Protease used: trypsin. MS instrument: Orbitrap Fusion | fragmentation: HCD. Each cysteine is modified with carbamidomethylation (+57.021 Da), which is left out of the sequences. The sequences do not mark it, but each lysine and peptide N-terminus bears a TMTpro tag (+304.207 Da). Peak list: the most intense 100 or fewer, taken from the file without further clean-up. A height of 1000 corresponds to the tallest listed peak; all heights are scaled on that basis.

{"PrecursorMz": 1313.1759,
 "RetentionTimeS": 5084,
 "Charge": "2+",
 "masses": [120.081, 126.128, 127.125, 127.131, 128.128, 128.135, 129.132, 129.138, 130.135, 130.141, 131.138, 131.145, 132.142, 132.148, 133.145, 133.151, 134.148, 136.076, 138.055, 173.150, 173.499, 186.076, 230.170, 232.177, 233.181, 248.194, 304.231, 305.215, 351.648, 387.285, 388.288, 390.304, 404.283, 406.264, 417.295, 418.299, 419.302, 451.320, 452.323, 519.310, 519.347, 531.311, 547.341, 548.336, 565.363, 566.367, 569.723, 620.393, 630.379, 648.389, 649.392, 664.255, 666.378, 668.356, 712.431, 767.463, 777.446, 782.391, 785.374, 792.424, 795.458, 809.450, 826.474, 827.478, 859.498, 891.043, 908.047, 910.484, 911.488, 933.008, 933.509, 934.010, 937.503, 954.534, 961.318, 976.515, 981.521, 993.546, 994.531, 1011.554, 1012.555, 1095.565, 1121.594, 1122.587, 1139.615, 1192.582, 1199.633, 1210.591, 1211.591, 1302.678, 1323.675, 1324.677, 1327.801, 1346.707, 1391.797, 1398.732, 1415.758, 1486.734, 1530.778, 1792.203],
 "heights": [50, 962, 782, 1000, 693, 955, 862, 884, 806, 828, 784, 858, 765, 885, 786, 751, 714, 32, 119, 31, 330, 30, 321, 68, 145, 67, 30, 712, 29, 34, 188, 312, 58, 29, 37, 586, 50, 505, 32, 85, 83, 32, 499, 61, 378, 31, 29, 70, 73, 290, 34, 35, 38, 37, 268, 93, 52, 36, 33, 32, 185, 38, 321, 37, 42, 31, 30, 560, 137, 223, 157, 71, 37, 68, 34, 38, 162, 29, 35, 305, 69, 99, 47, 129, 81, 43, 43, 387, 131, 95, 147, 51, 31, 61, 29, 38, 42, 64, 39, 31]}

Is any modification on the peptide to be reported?
No modifications to list.

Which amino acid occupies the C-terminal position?
K, that is, lysine.

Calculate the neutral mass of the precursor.
Take the m/z, subtract 1.00728, multiply what remains by 2, and you get 2624.337 Da.

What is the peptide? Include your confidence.
LETFDANDLYQGQNFNK - 99%

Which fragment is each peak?
reporter ion 127.131, reporter ion 126.128, reporter ion 128.135, reporter ion 132.148, reporter ion 129.138, reporter ion 129.132, reporter ion 131.145, reporter ion 130.141, reporter ion 130.135, reporter ion 133.145, reporter ion 131.138, reporter ion 127.125, reporter ion 132.142, reporter ion 133.151, reporter ion 134.148, whole tag 305.215, reporter ion 128.128, b1 418.299, b5 910.484, y1 451.320, b2 547.341, b8 1210.591, y2 565.363, y4 826.474, a1 390.304, y6 1011.554, b3 648.389, y3 712.431, b4 795.458, b6 981.521, b9 1323.675, b5 isotope 911.488, b8 isotope 1211.591, y7-NH3 1122.587, b7 1095.565, y8 1302.678, a4 767.463, a2 519.347, y7 1139.615, b3-H2O 630.379, a3 620.393, y6 isotope 1012.555, y5 954.534, b10 1486.734, y2-NH3 548.336, b4-H2O 777.446, b9 isotope 1324.677, F immonium 120.081, b1 isotope 419.302, b8-H2O 1192.582, y9 1415.758, y10 1530.778, y9-NH3 1398.732, y4-NH3 809.450, y5-NH3 937.503, y4 isotope 827.478, y6-NH3 994.531, b3 isotope 649.392, y1 isotope 452.323, Y immonium 136.076, y2 isotope 566.367

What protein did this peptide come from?
Rho guanine nucleotide exchange factor 7 (Arhgef7, A0A8I6AP31), residues 151 to 167.

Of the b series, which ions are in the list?
b1, b2, b3, b4, b5, b6, b7, b8, b9 and b10.